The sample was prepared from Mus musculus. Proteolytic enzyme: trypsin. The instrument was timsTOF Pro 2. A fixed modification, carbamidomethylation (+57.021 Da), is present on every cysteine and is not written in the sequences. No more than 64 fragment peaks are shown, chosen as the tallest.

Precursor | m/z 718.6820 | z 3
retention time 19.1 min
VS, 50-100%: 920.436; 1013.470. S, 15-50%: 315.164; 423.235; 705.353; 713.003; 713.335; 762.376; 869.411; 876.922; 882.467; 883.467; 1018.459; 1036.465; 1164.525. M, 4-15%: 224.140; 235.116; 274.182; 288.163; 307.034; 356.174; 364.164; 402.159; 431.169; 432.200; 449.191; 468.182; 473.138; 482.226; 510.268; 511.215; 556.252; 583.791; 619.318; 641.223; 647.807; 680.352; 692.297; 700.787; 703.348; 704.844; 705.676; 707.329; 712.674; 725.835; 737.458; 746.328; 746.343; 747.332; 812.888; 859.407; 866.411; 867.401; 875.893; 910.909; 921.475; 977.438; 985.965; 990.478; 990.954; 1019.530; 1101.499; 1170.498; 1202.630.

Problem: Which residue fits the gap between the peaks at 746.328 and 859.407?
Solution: The spacing of 113.079 matches leucine or isoleucine (L/I), whose residue mass is 113.084.

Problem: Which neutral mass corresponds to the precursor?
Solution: 2153.024 Da, from (m/z − 1.00728) × 3.

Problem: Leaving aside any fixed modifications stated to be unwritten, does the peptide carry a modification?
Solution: None to report.

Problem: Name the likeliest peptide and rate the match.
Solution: KGESQTDIEITREEDFTR
Certainty: 99%

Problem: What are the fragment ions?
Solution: b3 = 315.164 | int. GESQ = 402.159 | y3 = 423.235 | y9^2 = 583.791 | y11^2 = 704.844 | precursor-H2O^3 = 712.674 | precursor-NH3^3 = 713.003 | precursor-NH3^3 13C = 713.335 | b7 = 746.328 | y12^2 = 762.376 | y13^2 = 812.888 | b8 = 859.407 | b15^2 = 866.411 | y14^2 = 876.922 | y15^2 = 920.436 | b17^2 = 990.478 | y17^2 = 1013.470 | y8-NH3 = 1036.465
Looks chimeric with: EAAFHPEVAPDVR/2 at m/z 719.36, with b5 = 556.252 | y8 = 882.467 | y9 = 1019.530 | b11 = 1164.525